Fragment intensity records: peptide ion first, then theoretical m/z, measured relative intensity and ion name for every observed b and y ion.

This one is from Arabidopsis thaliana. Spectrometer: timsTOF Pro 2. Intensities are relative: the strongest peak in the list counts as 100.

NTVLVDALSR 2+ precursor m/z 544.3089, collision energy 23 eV
315.17 76 b3
428.25 76 b4
561.30 100 y5
660.37 72 y6
773.45 58 y7
872.52 65 y8

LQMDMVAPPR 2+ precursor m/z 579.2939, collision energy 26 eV
369.22 83 y3
440.26 90 y4
488.22 57 b4
539.33 100 y5
619.26 42 b5
670.37 100 y6
785.40 33 y7
789.36 36 b7
916.44 93 y8
1044.50 18 y9

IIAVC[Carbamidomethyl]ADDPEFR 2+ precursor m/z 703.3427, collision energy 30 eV
298.21 34 b3
397.28 46 b4
548.28 60 y4
557.31 28 b5
778.34 55 y6
849.37 100 y7
1009.40 52 y8
1108.47 39 y9
1179.51 45 y10

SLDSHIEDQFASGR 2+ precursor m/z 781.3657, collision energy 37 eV
319.17 52 y3
537.28 61 y5
540.24 41 b5
653.33 45 b6
665.34 74 y6
780.36 43 y7
782.37 100 b7
897.39 64 b8
909.41 51 y8
1022.49 32 y9
1025.45 53 b9
1361.61 23 y12

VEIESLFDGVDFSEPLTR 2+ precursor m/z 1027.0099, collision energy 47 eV
471.24 44 b4
486.30 80 y4
558.28 100 b5
702.38 100 y6
849.45 76 y7
964.47 55 y8
1120.56 31 y10
1235.59 83 y11
1582.77 56 y14

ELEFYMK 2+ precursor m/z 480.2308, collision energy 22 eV
243.13 83 b2
278.15 76 y2
441.22 77 y3
588.29 100 y4
717.33 83 y5

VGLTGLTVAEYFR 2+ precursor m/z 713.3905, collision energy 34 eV
428.25 43 b5
485.25 100 y3
541.33 97 b6
685.33 49 y5
784.40 66 y6
812.49 61 b9
885.45 48 y7
998.53 69 y8
1055.55 91 y9
1156.60 29 y10

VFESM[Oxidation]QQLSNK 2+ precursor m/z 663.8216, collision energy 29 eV
247.14 99 b2
348.19 38 y3
376.19 100 b3
461.27 46 y4
589.33 78 y5
717.39 43 y6
738.31 68 b6
864.42 45 y7
951.46 68 y8
1080.50 64 y9
1227.57 24 y10

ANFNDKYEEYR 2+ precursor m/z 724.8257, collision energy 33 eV
338.18 42 y2
467.22 64 y3
562.23 31 b5
596.27 89 y4
759.33 97 y5
887.43 29 y6
1116.50 100 y8

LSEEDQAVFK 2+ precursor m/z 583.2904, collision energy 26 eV
574.24 77 b5
592.35 100 y5
707.37 82 y6
836.41 15 y7
872.40 72 b8
965.46 91 y8
1052.49 87 y9

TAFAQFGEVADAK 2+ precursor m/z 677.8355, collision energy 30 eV
320.16 80 b3
333.18 75 y3
391.20 100 b4
503.28 60 y5
519.26 51 b5
632.33 35 y6
666.32 34 b6
689.35 81 y7
836.41 59 y8
964.47 9 y9
1035.51 54 y10
1182.58 61 y11

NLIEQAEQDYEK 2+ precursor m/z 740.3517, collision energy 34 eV
439.22 86 y3
470.26 89 b4
554.25 89 y4
811.35 100 y6
882.38 82 y7
1010.44 79 y8
1139.49 61 y9
1204.55 87 b10

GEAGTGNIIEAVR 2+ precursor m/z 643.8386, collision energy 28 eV
474.27 100 y4
587.24 55 b7
587.35 78 y5
700.33 74 b8
700.44 18 y6
814.48 19 y7
871.50 62 y8
1029.57 69 y10
1112.56 68 b12

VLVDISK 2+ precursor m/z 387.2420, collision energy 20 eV
234.14 38 y2
347.23 18 y3
462.26 96 y4
561.32 47 y5
674.41 100 y6